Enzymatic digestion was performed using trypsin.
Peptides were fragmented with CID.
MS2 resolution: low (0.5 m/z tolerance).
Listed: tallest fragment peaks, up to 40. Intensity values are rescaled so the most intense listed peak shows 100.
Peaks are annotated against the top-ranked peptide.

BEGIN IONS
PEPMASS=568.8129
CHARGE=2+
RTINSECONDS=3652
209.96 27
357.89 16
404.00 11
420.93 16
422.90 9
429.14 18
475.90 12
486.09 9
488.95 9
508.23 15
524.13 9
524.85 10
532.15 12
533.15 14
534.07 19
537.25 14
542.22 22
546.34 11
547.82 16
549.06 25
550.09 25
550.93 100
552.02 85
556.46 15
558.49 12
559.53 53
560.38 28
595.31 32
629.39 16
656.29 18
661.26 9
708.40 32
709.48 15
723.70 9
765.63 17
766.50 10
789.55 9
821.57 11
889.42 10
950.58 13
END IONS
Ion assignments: precursor-H2O++ (559.53), y6 (708.40), y5 (595.31), b5 (542.22), b4 (429.14), b6 (629.39), y6 iso1 (709.48), y4 (508.23), y8 (950.58), y8++ (475.90), y7 (821.57), b8 (889.42)
Peptide matches:
1. GEEIISFITK	very high, 99%
Mods: none
Molecular formula: C52H85N11O17
Precursor error: -1.1 ppm
Share of listed intensity explained: 31%
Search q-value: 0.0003
Observed mass: 1135.611 Da
Residues the ladder does not order: G1-E2, F7-I8, T9-K10